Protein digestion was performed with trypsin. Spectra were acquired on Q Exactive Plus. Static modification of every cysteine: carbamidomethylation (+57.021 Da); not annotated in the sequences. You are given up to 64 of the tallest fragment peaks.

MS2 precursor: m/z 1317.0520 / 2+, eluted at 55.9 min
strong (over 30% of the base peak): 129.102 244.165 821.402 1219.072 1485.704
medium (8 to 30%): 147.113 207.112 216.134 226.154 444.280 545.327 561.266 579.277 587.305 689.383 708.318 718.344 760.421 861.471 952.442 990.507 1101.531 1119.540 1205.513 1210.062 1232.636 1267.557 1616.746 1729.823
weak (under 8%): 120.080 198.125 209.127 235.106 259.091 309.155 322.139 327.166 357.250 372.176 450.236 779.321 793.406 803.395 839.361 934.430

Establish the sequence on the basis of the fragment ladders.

Charge 2+ and m/z 1317.0520 put the neutral mass of the precursor at 2632.089 Da.

From the C-terminus, the y series, with water plus one proton (19.018) as its origin:
y1 147.113: +128.095 = K
y2 244.165: +97.052 = P
y3 357.250: +113.085 = L/I
y4 444.280: +87.030 = S
y5 545.327: +101.047 = T
y7 689.383: +144.056 = a gap that may be G + S (this step gives no order)
y8 760.421: +71.038 = A
y9 861.471: +101.050 = T
y10 990.507: +129.036 = E
y11 1119.540: +129.033 = E
y12 1232.636: +113.096 = L/I
Beyond the last y ion, up to the whole peptide (MH+): 1400.46 = a gap, not read here

b series, read from the N-terminus, beginning at a proton (1.007):
b2 235.106: +234.099 = a gap that may be A + Y, or F + S, or H + P (this step gives no order)
b3 322.139: +87.033 = S
b4 450.236: +128.097 = K
b5 579.277: +129.041 = E
b6 708.318: +129.041 = E
b7 821.402: +113.084 = L/I
b8 952.442: +131.040 = M

b 952.442 plus y 1232.636 differs from the neutral mass plus two protons by 449.03 = a gap, not read here

These singly charged ions give only part of the sequence: [gap 234.099]SKEELM[gap 449.03]LEETA[gap 144.056]TSLPK. I and L are not distinguished.

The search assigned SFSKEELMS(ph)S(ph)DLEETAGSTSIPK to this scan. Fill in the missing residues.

SF accounts for the 234.099 gap (calc. 234.100).
S(ph)S(ph)D accounts for the 449.03 gap (calc. 449.024).
GS accounts for the 144.056 gap (calc. 144.053).
Total: 2632.090 Da calculated, 2632.089 Da from the precursor.

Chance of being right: 0.99
Peak annotations: 147.113 y1; 244.165 y2; 357.250 y3; 444.280 y4; 545.327 y5; 689.383 y7; 760.421 y8; 861.471 y9; 990.507 y10; 1119.540 y11; 1232.636 y12; 235.106 b2; 322.139 b3; 450.236 b4; 579.277 b5; 708.318 b6; 821.402 b7; 952.442 b8; 129.102 y1-H2O; 226.154 y2-H2O; 1101.531 y11-H2O; 561.266 b5-H2O; 803.395 b7-H2O; 934.430 b8-H2O; 207.112 a2; 793.406 a7; 198.125 internal SK-H2O; 216.134 internal SK; 259.091 internal EE; 372.176 internal EEL; 120.080 immonium F